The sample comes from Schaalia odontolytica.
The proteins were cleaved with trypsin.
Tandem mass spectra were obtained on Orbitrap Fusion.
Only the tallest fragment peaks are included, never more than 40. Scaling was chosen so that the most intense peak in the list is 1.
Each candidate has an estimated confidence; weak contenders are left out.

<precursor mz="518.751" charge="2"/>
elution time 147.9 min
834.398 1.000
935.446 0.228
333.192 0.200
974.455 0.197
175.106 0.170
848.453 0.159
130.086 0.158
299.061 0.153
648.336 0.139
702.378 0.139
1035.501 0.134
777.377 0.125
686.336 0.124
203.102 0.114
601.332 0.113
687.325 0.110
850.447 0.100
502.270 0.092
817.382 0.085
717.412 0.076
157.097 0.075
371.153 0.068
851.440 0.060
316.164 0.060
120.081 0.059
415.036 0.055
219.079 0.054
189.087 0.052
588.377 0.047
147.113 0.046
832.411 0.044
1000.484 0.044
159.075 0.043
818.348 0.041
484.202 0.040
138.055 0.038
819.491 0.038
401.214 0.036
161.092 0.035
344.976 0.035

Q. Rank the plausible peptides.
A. TTGEESVWK
Certainty: 99%
Not ruled out: none

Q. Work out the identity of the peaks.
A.
- 130.09: y1-NH3
- 147.11: y1
- 159.08: TG internal
- 175.11: a2
- 203.10: b2
- 316.16: y2-NH3
- 333.19: y2
- 371.15: b4-H2O
- 502.27: y4-NH3
- 648.34: y5
- 777.38: y6
- 834.40: y7
- 935.45: y8

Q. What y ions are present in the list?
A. y1, y2, y5, y6, y7 and y8.

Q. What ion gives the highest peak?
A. Identity of m/z 834.398: y7 - the last 7 residues (GEESVWK), charge 1+.

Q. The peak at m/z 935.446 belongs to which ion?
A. The annotation at m/z 935.446 is y8, which stands for the last 8 residues (TGEESVWK), charge 1+.